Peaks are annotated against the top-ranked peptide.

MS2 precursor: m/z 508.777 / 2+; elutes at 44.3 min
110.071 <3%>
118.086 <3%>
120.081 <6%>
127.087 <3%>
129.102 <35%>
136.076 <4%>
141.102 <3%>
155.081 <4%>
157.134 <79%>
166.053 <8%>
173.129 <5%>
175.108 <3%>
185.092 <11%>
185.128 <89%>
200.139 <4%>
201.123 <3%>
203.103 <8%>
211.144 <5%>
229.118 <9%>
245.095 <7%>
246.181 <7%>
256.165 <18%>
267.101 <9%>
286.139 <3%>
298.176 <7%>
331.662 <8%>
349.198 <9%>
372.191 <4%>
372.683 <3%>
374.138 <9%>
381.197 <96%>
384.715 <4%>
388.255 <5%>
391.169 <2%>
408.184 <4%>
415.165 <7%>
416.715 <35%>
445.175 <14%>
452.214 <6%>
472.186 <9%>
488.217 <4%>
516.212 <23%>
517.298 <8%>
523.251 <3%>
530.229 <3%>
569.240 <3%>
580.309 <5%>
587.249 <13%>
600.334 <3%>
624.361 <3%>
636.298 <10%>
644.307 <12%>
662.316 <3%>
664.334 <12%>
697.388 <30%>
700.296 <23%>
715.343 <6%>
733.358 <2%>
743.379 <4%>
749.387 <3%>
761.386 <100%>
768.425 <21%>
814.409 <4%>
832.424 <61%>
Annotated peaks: 118.086 y1; 157.134 a2; 185.128 b2; 200.139 int(AK); 245.095 int(PM[Oxidation]); 246.181 y2; 256.165 b3; 349.198 y7-CH4SO++; 372.191 y7-H2O++; 372.683 y7-NH3++; 374.138 int(PM[Oxidation]E); 381.197 y7++; 384.715 y8-CH4SO++; 388.255 y4; 416.715 y8++; 445.175 int(APM[Oxidation]E); 516.212 int(PM[Oxidation]EAA); 517.298 y5; 600.334 y6-CH4SO; 644.307 int(PM[Oxidation]EAAK); 664.334 y6; 697.388 y7-CH4SO; 743.379 y7-H2O; 761.386 y7; 768.425 y8-CH4SO; 814.409 y8-H2O; 832.424 y8
Suggested sequence: ALAPM[Oxidation]EAAKV [0.99]
Theoretical neutral mass: 1015.5372 Da | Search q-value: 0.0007 | Protein: Solute carrier family 25 member 3 (SLC25A3, Q00325) | Species: Homo sapiens | Observed mass: 1015.539 Da

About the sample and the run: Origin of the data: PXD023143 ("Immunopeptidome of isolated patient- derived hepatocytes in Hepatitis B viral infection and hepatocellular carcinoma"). Derived from Homo sapiens. Sample details: extract: HLA-I bound peptides (immunoprecipitation). Prep note: protease digestion skipped. Acquisition details: instrument Orbitrap Fusion Lumos, fragmentation HCD.